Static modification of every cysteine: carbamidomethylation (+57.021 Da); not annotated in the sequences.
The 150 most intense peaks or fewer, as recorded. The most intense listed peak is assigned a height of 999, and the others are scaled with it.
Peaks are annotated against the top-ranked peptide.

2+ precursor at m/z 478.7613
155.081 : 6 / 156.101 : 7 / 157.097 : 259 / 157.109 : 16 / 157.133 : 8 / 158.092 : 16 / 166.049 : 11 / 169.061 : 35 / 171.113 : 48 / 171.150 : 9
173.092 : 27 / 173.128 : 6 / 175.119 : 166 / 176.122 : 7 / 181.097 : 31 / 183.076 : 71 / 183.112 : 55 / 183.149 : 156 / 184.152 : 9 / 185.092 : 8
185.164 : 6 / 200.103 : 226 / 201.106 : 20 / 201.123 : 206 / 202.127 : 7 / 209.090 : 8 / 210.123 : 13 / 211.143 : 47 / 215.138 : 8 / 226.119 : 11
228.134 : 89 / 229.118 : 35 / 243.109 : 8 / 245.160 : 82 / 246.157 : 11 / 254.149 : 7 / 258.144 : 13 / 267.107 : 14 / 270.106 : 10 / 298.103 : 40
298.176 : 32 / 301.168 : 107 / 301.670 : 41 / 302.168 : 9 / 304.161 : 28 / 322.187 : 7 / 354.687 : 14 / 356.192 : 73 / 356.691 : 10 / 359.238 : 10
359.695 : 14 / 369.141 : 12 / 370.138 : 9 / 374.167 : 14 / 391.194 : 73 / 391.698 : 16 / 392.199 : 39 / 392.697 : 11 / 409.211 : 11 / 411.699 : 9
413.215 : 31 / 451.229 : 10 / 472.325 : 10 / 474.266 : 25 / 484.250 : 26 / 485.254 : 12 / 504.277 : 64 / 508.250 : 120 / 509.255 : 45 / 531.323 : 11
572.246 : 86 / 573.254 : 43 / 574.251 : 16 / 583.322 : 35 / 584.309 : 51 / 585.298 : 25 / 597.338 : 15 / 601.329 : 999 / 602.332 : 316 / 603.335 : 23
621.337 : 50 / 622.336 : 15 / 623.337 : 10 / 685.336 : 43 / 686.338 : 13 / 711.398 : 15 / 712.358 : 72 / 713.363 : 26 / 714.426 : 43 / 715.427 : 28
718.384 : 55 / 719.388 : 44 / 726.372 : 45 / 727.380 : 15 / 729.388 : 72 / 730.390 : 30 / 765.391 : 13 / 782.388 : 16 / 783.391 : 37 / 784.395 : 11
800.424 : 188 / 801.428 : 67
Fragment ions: 175.119: y1 +R; 304.161: y2 +E; 391.194: y3 +S; 504.277: y4 +L; 601.329: y5 +P; 301.168: y5(2+); 729.388: y6 +Q; 800.424: y7 +A; 157.097: b2 +GV; 228.134: b3 +A; 356.192: b4 +Q; 157.109: y1-H2O; 158.092: y1-NH3; 374.167: y3-NH3; 583.322: y5-H2O; 584.309: y5-NH3; 712.358: y6-NH3; 783.391: y7-NH3; 210.123: b3-H2O; 171.113: int. VA; 173.128: int. LS-CO; 183.112: int. LS-H2O; 183.149: int. PL-CO; 200.103: int. AQ; 201.123: int. LS; 211.143: int. PL; 226.119: int. QP; 298.176: int. PLS; 176.122: y1+i; 184.152: int. PL-CO+i; 201.106: int. AQ+i; 202.127: int. LS+i; 301.670: y5(2+)+i; 392.199: y3+i; 602.332: y5+i; 603.335: y5+2i; 713.363: y6-NH3+i; 730.390: y6+i; 784.395: y7-NH3+i; 801.428: y7+i
Leading candidate: GVAQPLSER
Confidence in the match: confident
Runners-up: none close
Mods: none
Calculated mass: 955.5087 Da
Explained intensity: 72%
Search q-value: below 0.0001
Protein: Glutathione synthetase (gshB, Q9I697)
Position in protein: 243-251
Taxon: Pseudomonas aeruginosa
Apparently also in the isolation window: DLELAHEK/2 at m/z 477.75, with 229.118: b2; 413.215: y3; 484.250: y4; 597.338: y5; 726.372: y6

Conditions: Sample from Pseudomonas aeruginosa PAO1. Experimental condition: material: cells; medium: M9 minimal medium; time: 16 h (mid-log phase). Protease used: trypsin. Spectra were acquired on Q Exactive.